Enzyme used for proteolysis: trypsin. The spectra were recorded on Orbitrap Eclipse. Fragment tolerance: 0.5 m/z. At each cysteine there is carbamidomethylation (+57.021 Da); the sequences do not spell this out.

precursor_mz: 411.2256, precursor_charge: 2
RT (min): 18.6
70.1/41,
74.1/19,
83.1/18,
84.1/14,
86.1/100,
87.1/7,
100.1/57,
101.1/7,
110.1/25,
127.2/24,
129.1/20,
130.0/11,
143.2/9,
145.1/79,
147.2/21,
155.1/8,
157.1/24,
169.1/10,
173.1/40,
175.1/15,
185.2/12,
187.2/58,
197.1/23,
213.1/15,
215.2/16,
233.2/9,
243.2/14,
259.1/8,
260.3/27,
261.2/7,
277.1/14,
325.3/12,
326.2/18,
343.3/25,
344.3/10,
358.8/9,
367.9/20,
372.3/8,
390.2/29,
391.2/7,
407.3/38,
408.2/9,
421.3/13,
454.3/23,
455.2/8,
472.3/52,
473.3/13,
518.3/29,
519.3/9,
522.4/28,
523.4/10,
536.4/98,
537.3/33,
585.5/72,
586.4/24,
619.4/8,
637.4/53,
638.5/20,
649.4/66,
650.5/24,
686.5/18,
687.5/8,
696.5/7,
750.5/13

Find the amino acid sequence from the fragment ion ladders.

A precursor at m/z 411.2256 with charge 2+ means a neutral mass of 820.437 Da.

Start at 19.018 (water plus a proton) and follow the y series from the C-terminus:
y1 147.2: +128.2 = K/Q
y2 260.3: +113.1 = L/I
y3 407.3: +147.0 = a mass that would fit F, or M(+15.99)
y4 536.4: +129.1 = E
y5 649.4: +113.0 = L/I
y6 750.5: +101.1 = T
Step from the last y ion to MH+: 70.9 = A

These steps get as far as ATLE(147.0 Da)L(K/Q), leaving the gaps open. L stands for leucine or isoleucine, which have the same mass.

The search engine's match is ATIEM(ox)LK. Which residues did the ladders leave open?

147.0 = M(ox) (calculated 147.035)
Total: 820.436 Da calculated, 820.437 Da from the precursor.

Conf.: 99%
Fragment ions:
ion	m/z
y1	147.2
y2	260.3
y3	407.3
y4	536.4
y5	649.4
y5^2+	325.3
y6	750.5
b2	173.1
y2-17	243.2
y3-17	390.2
y4-18	518.3
b2-18	155.1
a2	145.1
immonium L/I	86.1
y3-17 13C	391.2
y3 13C	408.2
y4 13C	537.3
y5 13C	650.5